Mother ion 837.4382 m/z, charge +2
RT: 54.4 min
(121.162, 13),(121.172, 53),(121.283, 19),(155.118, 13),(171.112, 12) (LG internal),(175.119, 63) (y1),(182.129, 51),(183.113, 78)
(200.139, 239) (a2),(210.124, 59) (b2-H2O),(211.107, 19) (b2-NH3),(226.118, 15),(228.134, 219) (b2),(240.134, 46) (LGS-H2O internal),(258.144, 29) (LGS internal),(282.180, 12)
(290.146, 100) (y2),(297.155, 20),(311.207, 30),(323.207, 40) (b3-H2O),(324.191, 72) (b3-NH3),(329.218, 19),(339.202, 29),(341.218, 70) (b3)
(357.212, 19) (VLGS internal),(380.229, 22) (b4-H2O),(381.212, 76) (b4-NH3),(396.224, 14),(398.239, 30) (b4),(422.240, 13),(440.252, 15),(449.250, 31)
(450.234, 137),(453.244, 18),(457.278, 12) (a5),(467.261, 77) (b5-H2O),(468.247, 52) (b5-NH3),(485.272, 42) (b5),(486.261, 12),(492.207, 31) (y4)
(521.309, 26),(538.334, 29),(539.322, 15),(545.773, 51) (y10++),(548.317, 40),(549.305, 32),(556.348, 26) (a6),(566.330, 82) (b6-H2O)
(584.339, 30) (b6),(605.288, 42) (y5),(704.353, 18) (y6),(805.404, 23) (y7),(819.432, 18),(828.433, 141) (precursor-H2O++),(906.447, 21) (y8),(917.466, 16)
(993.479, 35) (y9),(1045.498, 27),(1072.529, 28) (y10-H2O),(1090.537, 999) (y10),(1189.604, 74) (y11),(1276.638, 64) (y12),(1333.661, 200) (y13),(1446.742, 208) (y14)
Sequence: QVLGSVPSTTVLSDDR, 99%
PTMs: none; Calculated monoisotopic mass: 1672.8632 Da; Share of listed intensity explained: 81%; Protein: Protease FtsH subunit HflC (Pden_3671, A1B894); Species: Paracoccus denitrificans; Precursor neutral mass: 1672.862 Da; Residues whose order the peaks leave open: Q1-V2, S13-D14

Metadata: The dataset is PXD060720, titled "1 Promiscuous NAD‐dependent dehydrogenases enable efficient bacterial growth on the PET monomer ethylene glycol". Source organism: Paracoccus denitrificans SD1. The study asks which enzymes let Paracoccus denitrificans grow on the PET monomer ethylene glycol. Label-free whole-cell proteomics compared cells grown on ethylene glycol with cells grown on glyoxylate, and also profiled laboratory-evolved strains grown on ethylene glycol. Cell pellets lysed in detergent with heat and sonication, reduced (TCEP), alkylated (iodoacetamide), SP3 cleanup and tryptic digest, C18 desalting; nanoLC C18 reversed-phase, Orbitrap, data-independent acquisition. Conditions of this sample: material: cells. Proteins were proteolysed with trypsin. The fragmentation method was HCD, and the measurements were made on Orbitrap Exploris 480.